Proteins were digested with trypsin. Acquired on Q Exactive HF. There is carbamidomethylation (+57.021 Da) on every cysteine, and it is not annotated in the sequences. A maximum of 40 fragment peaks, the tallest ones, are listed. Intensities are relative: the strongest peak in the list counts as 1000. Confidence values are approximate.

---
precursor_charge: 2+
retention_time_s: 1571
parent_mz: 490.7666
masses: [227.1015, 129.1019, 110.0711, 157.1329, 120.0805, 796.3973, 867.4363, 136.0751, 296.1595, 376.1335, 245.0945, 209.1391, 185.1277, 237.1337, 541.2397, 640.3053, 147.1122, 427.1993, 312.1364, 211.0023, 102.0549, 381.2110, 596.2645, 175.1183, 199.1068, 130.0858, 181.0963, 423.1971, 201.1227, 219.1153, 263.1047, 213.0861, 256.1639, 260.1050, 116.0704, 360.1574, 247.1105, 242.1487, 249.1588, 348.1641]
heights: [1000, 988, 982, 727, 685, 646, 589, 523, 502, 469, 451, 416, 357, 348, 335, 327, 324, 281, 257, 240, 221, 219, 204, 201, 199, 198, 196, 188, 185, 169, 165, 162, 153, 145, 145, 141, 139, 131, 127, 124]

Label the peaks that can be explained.
147.1122: y1 +K; 381.2110: y3 +YA; 541.2397: y4 +C; 640.3053: y5 +V; 796.3973: y7 +GV; 867.4363: y8 +A; 185.1277: b2 +IA; 242.1487: b3 +G; 129.1019: y1-H2O; 130.0858: y1-NH3; 201.1227: y2-NH3; 157.1329: a2; 256.1639: internal GVV; 136.0751: imm. Y

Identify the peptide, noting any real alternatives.
- IAGVVCYAK	high, 99%

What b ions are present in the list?
b2 and b3.